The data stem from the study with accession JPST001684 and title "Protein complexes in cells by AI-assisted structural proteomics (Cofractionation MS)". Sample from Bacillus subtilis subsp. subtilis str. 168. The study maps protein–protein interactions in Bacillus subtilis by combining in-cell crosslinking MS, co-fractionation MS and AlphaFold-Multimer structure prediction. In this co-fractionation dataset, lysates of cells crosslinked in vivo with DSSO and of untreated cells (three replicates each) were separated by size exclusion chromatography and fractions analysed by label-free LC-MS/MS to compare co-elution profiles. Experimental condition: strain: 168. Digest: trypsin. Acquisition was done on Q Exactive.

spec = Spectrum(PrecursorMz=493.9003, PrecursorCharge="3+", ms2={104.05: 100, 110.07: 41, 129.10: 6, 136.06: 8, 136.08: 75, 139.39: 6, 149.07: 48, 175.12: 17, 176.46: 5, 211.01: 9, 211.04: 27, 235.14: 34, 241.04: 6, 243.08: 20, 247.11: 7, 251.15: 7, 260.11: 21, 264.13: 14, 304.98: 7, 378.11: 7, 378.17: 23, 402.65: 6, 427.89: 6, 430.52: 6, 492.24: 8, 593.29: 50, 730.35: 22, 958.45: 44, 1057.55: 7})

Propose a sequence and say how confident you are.
MQYVDIHTWMR
Conf.: 99%

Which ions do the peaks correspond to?
104.05 is immonium M; 110.07 is immonium H; 136.08 is immonium Y; 175.12 is y1; 243.08 is b2-17; 251.15 is internal IH; 260.11 is b2; 378.17 is internal YVD; 492.24 is y3; 593.29 is y4; 730.35 is y5; 958.45 is y7